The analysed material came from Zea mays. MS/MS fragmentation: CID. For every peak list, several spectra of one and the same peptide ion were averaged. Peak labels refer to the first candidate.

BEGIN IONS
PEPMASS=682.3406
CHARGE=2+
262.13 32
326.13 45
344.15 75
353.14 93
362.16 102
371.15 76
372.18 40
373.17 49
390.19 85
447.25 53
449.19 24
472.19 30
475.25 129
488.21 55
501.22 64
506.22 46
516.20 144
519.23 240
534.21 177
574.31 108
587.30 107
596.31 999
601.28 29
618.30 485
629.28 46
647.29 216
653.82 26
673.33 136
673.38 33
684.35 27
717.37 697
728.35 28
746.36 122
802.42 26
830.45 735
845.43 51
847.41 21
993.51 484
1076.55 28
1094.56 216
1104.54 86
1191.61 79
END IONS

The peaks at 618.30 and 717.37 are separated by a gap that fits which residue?
The spacing of 99.07 matches valine (V), whose residue mass is 99.07.

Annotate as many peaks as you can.
262.13 is y2 | 344.15 is internal PTY-H2O | 353.14 is b4-H2O | 362.16 is internal PTY | 371.15 is b4 | 372.18 is y3-H2O | 373.17 is y3-NH3 | 390.19 is y3 | 472.19 is internal VEQD | 475.25 is internal PTYL | 501.22 is y4-H2O | 506.22 is a5 | 516.20 is b5-H2O | 519.23 is y4 | 534.21 is b5 | 574.31 is internal PTYLV | 587.30 is y10-H2O^2 | 596.31 is y10^2 | 601.28 is y5-NH3 | 618.30 is y5 | 629.28 is b6-H2O | 647.29 is b6 | 653.82 is y11^2 | 673.33 is prec-H2O^2 | 673.38 is internal PTYLVV | 717.37 is y6 | 728.35 is b7-H2O | 746.36 is b7 | 830.45 is y7 | 845.43 is b8 | 993.51 is y8 | 1076.55 is y9-H2O | 1094.56 is y9 | 1191.61 is y10

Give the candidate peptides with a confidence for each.
GDPTYLVVEQDK [firm]

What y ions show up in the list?
y2, y3, y4, y5, y6, y7, y8, y9, y10 and y11.

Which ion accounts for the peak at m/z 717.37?
The peak at m/z 717.37 is assigned to y6, which represents the last 6 residues (VVEQDK), charge 1+.

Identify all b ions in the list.
b4, b5, b6, b7 and b8.

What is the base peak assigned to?
The ion observed at m/z 596.31 is y10^2. It represents the last 10 residues (PTYLVVEQDK), charge 2+.